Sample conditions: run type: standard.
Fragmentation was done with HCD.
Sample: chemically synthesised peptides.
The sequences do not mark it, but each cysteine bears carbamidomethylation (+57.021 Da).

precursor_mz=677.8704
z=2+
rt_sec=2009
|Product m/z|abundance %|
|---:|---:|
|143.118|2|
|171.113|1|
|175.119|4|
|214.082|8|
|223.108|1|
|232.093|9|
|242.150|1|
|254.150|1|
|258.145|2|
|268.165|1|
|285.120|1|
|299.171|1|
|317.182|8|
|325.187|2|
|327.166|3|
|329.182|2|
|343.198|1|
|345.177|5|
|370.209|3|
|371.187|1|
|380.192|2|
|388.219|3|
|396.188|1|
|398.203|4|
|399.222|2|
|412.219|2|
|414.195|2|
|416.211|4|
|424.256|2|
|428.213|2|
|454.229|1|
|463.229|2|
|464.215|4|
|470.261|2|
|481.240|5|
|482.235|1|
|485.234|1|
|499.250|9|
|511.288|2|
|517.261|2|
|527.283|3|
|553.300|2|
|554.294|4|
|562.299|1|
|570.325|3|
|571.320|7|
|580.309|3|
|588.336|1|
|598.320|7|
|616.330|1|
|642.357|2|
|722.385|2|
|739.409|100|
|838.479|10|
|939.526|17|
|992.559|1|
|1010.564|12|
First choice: SSGLATVPAPGLER [confident, 99%]
Calculated monoisotopic mass: 1353.7252 Da | Mass error: +0.8 ppm | Intensity explained: 82% | Bonds covered: 8 of 13 | Observed mass: 1353.726 Da
Annotation: 143.118 [int(GL-28)], 171.113 [int(GL)], 175.119 [y1], 214.082 [b3-18], 232.093 [b3], 242.150 [int(GLA)], 258.145 [int(SGL)], 268.165 [int(VPA)], 317.182 [a4], 327.166 [b4-18], 329.182 [int(SGLA)], 343.198 [int(GLAT)], 345.177 [b4], 370.209 [y7^2], 388.219 [a5], 398.203 [b5-18], 416.211 [b5], 499.250 [b6-18], 517.261 [b6], 554.294 [y5-17], 571.320 [y5], 588.336 [a7], 598.320 [b7-18], 616.330 [b7], 642.357 [y6], 722.385 [y7-17], 739.409 [y7], 838.479 [y8], 939.526 [y9], 992.559 [y10-18], 1010.564 [y10]